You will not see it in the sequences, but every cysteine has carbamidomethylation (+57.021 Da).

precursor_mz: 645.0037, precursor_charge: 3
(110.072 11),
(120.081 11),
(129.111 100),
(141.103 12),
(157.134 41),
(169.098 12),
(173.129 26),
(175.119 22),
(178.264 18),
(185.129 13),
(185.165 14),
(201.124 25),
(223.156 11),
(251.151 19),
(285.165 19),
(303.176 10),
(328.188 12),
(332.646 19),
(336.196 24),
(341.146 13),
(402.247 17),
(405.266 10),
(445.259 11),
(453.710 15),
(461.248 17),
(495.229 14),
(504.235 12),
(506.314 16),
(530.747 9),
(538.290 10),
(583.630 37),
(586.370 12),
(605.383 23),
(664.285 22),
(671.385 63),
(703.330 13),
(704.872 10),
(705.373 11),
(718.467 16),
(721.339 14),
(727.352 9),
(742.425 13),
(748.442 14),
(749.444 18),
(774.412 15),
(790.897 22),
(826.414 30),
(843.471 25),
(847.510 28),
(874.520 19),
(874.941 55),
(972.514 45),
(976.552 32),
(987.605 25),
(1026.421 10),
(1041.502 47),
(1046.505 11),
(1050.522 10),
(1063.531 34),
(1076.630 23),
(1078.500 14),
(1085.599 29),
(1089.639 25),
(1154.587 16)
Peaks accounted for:
mz,ion
175.12,y1 +R
461.25,y4 +TAN
671.39,y6 +PL
336.20,y6++
742.43,y7 +A
843.47,y8 +T
972.51,y9 +E
1085.60,y10 +I
704.87,y12++ +WH
790.90,y14++ +GD
826.41,y15++ +A
874.94,y16++ +P
583.63,y16+++
185.13,b2 +AL
157.13,a2
341.15,int PAGD
664.29,int PAGDWH
110.07,immonium H
705.37,y12++ isotope
Candidate peptides:
1. ALPAGDWHIETAPLTANR, near certain, 99%
Modifications: none | Molecular formula: C86H133N25O26 | Calculated monoisotopic mass: 1931.9854 Da | Precursor error: +2.0 ppm | Cleavages seen: 11 of 17 | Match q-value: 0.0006 | Precursor neutral mass: 1931.989 Da | Order not shown by the fragments: A1-L2, G5-D6, W7-H8, P13-L14, T15-N17

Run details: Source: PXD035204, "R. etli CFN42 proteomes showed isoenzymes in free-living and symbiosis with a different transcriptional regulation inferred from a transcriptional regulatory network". The sample analysed here came from Rhizobium etli CFN 42. Sample conditions: strain: CFN42; material: free-living cells; setting: free-living culture; time: 6 h growth; medium: minimal medium with ammonium chloride and succinate. Enzymatic digestion was performed using trypsin. Instrument used: LTQ. Fragmentation used: HCD.